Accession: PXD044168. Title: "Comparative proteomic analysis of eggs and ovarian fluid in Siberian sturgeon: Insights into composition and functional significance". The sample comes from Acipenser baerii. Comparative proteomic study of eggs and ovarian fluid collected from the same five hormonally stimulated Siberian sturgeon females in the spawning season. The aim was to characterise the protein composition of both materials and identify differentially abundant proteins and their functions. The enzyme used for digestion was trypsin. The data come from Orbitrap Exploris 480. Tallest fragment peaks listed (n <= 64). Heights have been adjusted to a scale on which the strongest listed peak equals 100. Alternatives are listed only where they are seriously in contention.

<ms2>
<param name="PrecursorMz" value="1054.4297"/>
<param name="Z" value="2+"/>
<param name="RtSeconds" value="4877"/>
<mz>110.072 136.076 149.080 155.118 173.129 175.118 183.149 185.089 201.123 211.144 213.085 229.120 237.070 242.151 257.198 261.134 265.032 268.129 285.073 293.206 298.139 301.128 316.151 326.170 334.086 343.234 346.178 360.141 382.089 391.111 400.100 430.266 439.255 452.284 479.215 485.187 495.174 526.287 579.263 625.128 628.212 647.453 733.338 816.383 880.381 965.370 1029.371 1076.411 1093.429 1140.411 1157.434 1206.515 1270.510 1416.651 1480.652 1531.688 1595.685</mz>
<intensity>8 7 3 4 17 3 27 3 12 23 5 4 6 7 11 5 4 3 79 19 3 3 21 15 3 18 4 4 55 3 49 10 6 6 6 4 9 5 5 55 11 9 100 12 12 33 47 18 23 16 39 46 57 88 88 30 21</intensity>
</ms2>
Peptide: C[Methylthio]YSIDPILQC[Methylthio]M[Oxidation]PGC[Methylthio]SPVK, probability 99%
Modifications: methylthio (MMTS) blocking on C1, methylthio (MMTS) blocking on C10, oxidation on M11 and methylthio (MMTS) blocking on C14
Elemental formula: C87H142N20O26S7
Mass error: -0.0 ppm
Precursor neutral mass: 2106.845 Da
Fragment ions: 733.34 -> y7; 1416.65 -> y13-CH4SO; 1480.65 -> y13; 285.07 -> a2; 1270.51 -> y11; 382.09 -> b3-H2O; 400.10 -> b3; 1029.37 -> y9; 1206.52 -> y11-CH4SO; 1157.43 -> y10; 965.37 -> y9-CH4SO; 1531.69 -> y14-CH4SO; 183.15 -> int(PI-CO); 1093.43 -> y10-CH4SO; 211.14 -> int(PI); 1595.69 -> y14; 316.15 -> int(SID); 343.23 -> y3; 173.13 -> int(SI-CO); 1140.41 -> y10-NH3; 326.17 -> int(IDP); 201.12 -> int(SI); 880.38 -> y8; 628.21 -> b5; 430.27 -> y4; 495.17 -> b4-H2O; 136.08 -> imm(Y); 242.15 -> int(LQ); 452.28 -> int(PILQ); 439.26 -> int(IDPI); 479.22 -> int(YSID); 579.26 -> y5; 213.09 -> int(DP); 229.12 -> int(ID); 391.11 -> int(PGC[Methylthio]S); 298.14 -> int(SID-H2O)